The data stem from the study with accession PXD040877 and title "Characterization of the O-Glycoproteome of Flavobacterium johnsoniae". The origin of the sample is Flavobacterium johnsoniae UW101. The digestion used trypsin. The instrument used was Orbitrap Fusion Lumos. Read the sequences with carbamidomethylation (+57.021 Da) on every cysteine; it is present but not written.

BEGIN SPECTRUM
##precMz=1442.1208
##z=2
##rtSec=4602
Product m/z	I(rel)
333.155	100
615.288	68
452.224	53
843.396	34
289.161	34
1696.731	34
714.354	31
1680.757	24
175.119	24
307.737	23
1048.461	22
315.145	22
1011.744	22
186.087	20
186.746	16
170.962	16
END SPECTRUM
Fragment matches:
- 175.119: y1
- 186.087: b2
- 289.161: y2
- 315.145: b3-H2O
- 333.155: b3
- 452.224: y3
- 615.288: y4
- 714.354: y5
- 843.396: y6
Possible peptides:
#1 NAFVGNNIM(ox)YSFTTEM(ox)GMEVYYNR [0.65]
#2 NAFVGNNIMYSFTTEM(ox)GM(ox)EVYYNR [0.15]
#3 NAFVGNNIM(ox)YSFTTEMGM(ox)EVYYNR [0.10]
Organism: Flavobacterium johnsoniae
Measured neutral mass: 2882.227 Da